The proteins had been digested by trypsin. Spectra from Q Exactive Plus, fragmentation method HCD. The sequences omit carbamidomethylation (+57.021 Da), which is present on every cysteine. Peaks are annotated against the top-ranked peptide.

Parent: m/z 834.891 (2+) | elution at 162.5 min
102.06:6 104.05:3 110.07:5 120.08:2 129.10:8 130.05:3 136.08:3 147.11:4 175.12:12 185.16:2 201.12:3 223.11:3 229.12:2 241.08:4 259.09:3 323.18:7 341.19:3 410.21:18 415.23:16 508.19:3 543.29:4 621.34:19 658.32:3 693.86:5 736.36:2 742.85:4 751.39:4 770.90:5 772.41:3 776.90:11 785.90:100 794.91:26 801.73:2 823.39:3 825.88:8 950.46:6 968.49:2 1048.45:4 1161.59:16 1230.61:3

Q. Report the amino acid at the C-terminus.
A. Arginine [R].

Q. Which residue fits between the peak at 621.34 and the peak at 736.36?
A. The observed gap, 115.02, agrees with the residue mass of aspartate (D), 115.03.

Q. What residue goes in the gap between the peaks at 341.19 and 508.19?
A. A residue mass of 167.00, that of serine (S) with phosphorylation, matches the observed gap of 167.00.

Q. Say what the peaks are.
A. {"y1 +R": 175.12, "y5": 621.34, "y6 +D": 736.36, "y7 +S": 823.39, "y10 +PQL": 1161.59, "y12^2 +RS(ph)": 742.85, "b3 +SPR": 341.19, "b4 +S(ph)": 508.19, "b9": 1048.45, "y11-98": 1230.61, "y12-98^2": 693.86, "b3-18": 323.18, "b4-98": 410.21, "b9-98": 950.46, "prec-98^2": 785.90, "prec-18^2": 825.88, "internal-LS": 201.12, "Imm-E": 102.06, "Imm-F": 120.08}

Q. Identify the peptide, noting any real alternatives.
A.
* SPRS(ph)PQLSDFGLER (0.98)

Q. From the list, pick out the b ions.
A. b3, b4 and b9.

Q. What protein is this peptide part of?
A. Spindle and kinetochore-associated protein 3 (SKA3, Q8IX90), residues 152 to 165.

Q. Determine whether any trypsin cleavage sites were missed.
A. 1: after R3.